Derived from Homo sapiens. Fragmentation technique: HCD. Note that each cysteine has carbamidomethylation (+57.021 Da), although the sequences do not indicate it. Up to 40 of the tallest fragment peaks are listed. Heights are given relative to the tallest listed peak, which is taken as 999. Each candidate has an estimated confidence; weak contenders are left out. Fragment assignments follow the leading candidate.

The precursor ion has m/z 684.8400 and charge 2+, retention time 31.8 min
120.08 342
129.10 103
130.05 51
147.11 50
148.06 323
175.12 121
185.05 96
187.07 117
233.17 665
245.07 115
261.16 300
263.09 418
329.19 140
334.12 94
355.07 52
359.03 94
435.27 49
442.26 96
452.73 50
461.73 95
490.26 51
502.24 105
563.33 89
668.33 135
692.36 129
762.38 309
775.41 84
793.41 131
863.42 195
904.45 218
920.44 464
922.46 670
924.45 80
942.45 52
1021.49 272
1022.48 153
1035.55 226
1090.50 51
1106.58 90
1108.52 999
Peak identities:
- imm. F, 120.08
- y(1)+, 175.12
- a(2)+, 233.17
- b(2)+, 261.16
- y(4)+, 490.26
- y(10)-H2O++, 502.24
- y(7)+, 762.38
- y(8)+, 863.42
- y(9)+, 920.44
- y(10)+, 1021.49
- y(11)-H2O+, 1090.50
- y(11)+, 1108.52
Top hit: IFSTGTGSQSVER (near certain, 98%)
Monoisotopic mass: 1367.6681 Da
Cleavages seen: 7 of 12
Neutral mass: 1367.665 Da